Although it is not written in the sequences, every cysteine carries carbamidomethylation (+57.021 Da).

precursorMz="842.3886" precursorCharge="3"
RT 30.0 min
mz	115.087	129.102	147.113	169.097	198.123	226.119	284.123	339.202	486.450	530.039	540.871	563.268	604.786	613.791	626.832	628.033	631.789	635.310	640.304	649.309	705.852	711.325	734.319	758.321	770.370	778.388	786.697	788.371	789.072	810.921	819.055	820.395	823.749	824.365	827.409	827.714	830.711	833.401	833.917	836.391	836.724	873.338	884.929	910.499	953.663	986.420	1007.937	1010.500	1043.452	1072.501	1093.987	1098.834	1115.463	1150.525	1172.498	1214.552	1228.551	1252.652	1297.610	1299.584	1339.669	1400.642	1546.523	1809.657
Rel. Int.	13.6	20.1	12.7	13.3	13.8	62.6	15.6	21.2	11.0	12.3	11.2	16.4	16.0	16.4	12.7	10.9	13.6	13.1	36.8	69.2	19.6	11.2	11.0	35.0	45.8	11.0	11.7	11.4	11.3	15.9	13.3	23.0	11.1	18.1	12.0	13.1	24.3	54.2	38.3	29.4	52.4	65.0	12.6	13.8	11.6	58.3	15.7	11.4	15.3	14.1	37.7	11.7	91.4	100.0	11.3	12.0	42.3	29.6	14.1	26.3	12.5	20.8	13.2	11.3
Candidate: PQLTADRNNDTAIEIDNCSSYK
Confidence: 99%
Other possibilities: none
Chemical formula: C103H165N31O41S
Theoretical neutral mass: 2524.1500 Da
Matched intensity: 64%
Backbone bonds with an ion: 14 of 21
Order not shown by the fragments: D6-N9, N17-Y21
What each peak is:
| m/z | ion |
|---|---|
| 147.113 | y1 |
| 758.321 | y6 |
| 873.338 | y7 |
| 986.420 | y8 |
| 1115.463 | y9 |
| 1228.551 | y10 |
| 1299.584 | y11 |
| 1400.642 | y12 |
| 1007.937 | y17^2 |
| 1043.452 | y18^2 |
| 1093.987 | y19^2 |
| 1150.525 | y20^2 |
| 1214.552 | y21^2 |
| 226.119 | b2 |
| 339.202 | b3 |
| 1010.500 | b9 |
| 563.268 | b10^2 |
| 613.791 | b11^2 |
| 1297.610 | b12 |
| 649.309 | b12^2 |
| 705.852 | b13^2 |
| 770.370 | b14^2 |
| 129.102 | y1-H2O |
| 604.786 | b11-H2O^2 |
| 640.304 | b12-H2O^2 |
| 198.123 | a2 |
| 836.391 | prec-H2O^3 |
| 836.724 | prec-H2O^3 M+1 |

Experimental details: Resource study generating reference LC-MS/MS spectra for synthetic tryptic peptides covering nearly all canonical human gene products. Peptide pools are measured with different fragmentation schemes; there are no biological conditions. Recorded for this sample: run type: standard. Peptide fragmentation: HCD. These are synthetic peptides, not a digest.